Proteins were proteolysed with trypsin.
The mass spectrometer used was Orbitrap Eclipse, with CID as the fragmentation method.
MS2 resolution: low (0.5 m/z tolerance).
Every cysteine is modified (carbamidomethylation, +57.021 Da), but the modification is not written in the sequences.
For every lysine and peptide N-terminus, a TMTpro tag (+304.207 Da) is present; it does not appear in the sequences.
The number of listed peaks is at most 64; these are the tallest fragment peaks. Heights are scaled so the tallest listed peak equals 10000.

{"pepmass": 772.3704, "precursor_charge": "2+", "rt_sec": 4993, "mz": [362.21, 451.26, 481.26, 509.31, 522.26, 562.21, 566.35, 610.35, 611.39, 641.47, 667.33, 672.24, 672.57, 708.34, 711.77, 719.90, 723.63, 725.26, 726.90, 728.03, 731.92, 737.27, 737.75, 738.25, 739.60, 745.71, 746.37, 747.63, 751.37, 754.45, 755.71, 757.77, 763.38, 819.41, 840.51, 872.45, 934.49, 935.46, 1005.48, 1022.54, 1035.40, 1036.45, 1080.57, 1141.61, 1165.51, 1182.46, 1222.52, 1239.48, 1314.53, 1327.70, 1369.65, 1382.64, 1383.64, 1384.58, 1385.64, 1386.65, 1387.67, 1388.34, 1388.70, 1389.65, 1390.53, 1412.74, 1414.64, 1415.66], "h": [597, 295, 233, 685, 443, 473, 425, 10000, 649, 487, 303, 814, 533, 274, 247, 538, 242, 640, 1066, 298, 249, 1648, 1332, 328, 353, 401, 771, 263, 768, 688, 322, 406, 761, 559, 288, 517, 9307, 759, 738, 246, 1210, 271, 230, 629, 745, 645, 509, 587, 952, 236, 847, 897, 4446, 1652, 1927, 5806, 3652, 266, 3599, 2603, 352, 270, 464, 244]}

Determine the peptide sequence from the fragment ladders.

The 2+ precursor ion, m/z 772.3704, has neutral mass 1542.726 Da.

y series read C-terminus first; origin at water plus a proton (19.018):
y 610.35: +591.33 = residues not identified by this step
y 725.26: +114.91 = D
y 872.45: +147.19 = F
y 1035.40: +162.95 = Y
y 1182.46: +147.06 = F
Taking the last y ion from MH+ leaves 361.27 = G with the terminal +304.21

Start at 1.007 (a proton) and follow the b series from the N-terminus:
b2 509.31: +508.30 = a gap (could be F + G, or G + M(+15.99), after taking off the terminal +304.21, in either order)
b3 672.24: +162.93 = Y
b4 819.41: +147.17 = F
b5 934.49: +115.08 = D
b6 1005.48: +70.99 = A
b8 1222.52: +217.04 = a gap (could be C(+57.02) + G, in either order)
b9 1369.65: +147.13 = F
Gap between the last b ion and the whole peptide (MH+, less water): 156.07 = R

These singly charged ions give only part of the sequence: GFYFDA[217.04 Da]FR.

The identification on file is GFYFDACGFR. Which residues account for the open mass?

The gap of 217.04 is C[+57.0215]G, calculated 217.052.
Its calculated mass is 1542.725 Da, and the precursor gives 1542.726.

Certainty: 99%
Assigned peaks:
| m/z | ion |
|---|---|
| 610.35 | y5 |
| 934.49 | b5 |
| 1035.40 | y8 |
| 1369.65 | b9 |
| 672.24 | b3 |
| 763.38 | parent-H2O++ |
| 935.46 | b5 13C |
| 1005.48 | b6 |
| 509.31 | b2 |
| 611.39 | y5 13C |
| 1182.46 | y9 |
| 725.26 | y6 |
| 819.41 | b4 |
| 872.45 | y7 |
| 1222.52 | b8 |
| 522.26 | y4-NH3 |
| 708.34 | y6-NH3 |
| 1036.45 | y8 13C |
| 481.26 | a2 |